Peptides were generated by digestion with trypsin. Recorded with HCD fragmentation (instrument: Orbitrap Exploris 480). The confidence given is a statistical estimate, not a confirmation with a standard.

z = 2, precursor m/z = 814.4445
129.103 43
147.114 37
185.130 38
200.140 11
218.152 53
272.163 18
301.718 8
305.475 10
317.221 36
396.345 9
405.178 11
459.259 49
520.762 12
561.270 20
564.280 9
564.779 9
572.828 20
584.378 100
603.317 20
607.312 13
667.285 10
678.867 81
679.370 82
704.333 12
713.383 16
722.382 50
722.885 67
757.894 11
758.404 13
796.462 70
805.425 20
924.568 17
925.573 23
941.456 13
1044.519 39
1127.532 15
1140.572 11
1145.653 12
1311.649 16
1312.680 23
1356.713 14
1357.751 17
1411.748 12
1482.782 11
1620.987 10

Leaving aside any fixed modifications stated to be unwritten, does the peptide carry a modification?
Nope.

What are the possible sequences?
1. IASPDGYKPDPAVVAK (0.99)

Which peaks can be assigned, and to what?
129.103: y1-H2O
147.114: y1
185.130: b2
200.140: y2-H2O
218.152: y2
272.163: b3
317.221: y3
561.270: internal PDGYK
572.828: y11^2
584.378: y6
678.867: y13^2
679.370: y13^2 M+1
704.333: b7
713.383: y14-H2O^2
722.382: y14^2
722.885: y14^2 M+1
757.894: y15^2
796.462: y8
924.568: y9
1044.519: b10
1311.649: b13
1356.713: y13